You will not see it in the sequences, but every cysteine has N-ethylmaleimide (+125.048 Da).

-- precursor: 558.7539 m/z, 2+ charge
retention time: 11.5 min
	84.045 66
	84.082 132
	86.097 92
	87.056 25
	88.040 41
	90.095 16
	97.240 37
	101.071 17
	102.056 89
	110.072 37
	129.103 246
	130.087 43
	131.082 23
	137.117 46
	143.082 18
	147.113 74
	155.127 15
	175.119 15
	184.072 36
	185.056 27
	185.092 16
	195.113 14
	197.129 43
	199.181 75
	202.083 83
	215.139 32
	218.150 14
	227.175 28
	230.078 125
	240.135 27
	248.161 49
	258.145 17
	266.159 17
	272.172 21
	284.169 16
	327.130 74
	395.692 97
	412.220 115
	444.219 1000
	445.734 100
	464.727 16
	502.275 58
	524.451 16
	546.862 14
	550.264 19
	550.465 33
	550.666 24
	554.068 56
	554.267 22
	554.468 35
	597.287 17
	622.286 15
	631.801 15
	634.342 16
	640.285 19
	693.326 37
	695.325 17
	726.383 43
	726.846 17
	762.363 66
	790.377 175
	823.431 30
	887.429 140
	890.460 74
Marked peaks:
  84.05 immonium E-H2O
  84.08 immonium K-NH3
  87.06 a1
  88.04 immonium D
  101.07 immonium Q
  102.06 immonium E
  129.10 y1-H2O
  130.09 y1-NH3
  143.08 int AA
  147.11 y1
  195.11 int PP
  202.08 a2
  230.08 b2
  240.14 int PAA
  258.15 y2-H2O
  327.13 b3
  395.69 y7++
  412.22 y8-CH4SO++
  444.22 y8++
  622.29 y5
  693.33 y6
  726.38 y7-CH4SO
  790.38 y7
  823.43 y8-CH4SO
  887.43 y8
Candidate sequences:
  NDPPAAM(ox)QEK - 98%
Formula: C45H73N13O18S
Calculated monoisotopic mass: 1115.4917 Da
Error: +1.4 ppm
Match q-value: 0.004
Protein match: GH05942p (DmTOM1, Q9VSZ1)
Protein positions: 113-122
Organism: Drosophila melanogaster
Residues the ladder does not order: N1-D2, A6-E9

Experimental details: Source organism: Drosophila melanogaster. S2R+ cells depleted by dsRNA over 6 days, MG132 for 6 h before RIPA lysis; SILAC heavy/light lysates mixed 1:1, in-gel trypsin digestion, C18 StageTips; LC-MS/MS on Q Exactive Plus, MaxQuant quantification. Sample details: strain: S2R+; material: cells; silac mix: Hakai knockdown (heavy) vs lacZ control knockdown (light), forward. Cleavage enzyme: trypsin. Setup: Q Exactive Plus, HCD.